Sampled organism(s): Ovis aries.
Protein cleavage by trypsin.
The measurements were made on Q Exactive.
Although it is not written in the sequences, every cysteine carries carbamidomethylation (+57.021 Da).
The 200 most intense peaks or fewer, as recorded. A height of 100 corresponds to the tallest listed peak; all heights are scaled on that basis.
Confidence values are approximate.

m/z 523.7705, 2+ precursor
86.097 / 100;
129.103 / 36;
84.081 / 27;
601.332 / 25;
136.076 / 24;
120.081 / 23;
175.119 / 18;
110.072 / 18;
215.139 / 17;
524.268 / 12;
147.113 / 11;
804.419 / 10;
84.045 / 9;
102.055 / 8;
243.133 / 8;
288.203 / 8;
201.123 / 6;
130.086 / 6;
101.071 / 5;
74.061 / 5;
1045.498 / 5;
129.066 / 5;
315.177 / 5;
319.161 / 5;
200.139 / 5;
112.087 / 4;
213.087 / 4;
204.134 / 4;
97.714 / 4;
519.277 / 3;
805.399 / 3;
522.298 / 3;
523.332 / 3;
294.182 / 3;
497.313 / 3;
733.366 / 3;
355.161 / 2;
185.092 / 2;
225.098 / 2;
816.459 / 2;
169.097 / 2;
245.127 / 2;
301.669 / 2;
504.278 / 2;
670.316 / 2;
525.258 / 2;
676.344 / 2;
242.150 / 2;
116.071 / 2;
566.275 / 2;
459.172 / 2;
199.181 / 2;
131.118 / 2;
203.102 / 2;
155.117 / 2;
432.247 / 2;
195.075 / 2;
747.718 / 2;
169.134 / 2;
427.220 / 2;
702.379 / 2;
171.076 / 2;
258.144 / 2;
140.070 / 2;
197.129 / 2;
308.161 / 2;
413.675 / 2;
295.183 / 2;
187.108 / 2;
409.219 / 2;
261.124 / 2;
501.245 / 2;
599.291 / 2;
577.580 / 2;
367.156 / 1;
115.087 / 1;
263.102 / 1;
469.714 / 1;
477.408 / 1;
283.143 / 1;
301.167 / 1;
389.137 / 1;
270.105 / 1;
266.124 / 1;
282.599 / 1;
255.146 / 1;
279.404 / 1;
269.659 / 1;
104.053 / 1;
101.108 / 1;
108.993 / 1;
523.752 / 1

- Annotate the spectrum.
  84.045 Imm-E-H2O, 84.081 Imm-K-NH3, 86.097 Imm-L/I, 101.108 Imm-K, 102.055 Imm-E, 129.103 y1-H2O, 130.086 y1-NH3, 147.113 y1, 215.139 a2, 243.133 b2, 258.144 internal SLG, 301.167 y6-NH3(2+), 319.161 y3, 432.247 y4, 519.277 y5, 733.366 y7, 804.419 y8

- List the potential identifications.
  LEADVSLGDK (very high)

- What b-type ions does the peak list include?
  b2.

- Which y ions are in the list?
  y1, y3, y4, y5, y7 and y8.

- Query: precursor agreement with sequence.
  Error in ppm: -2.6 (calculated m/z 523.7719).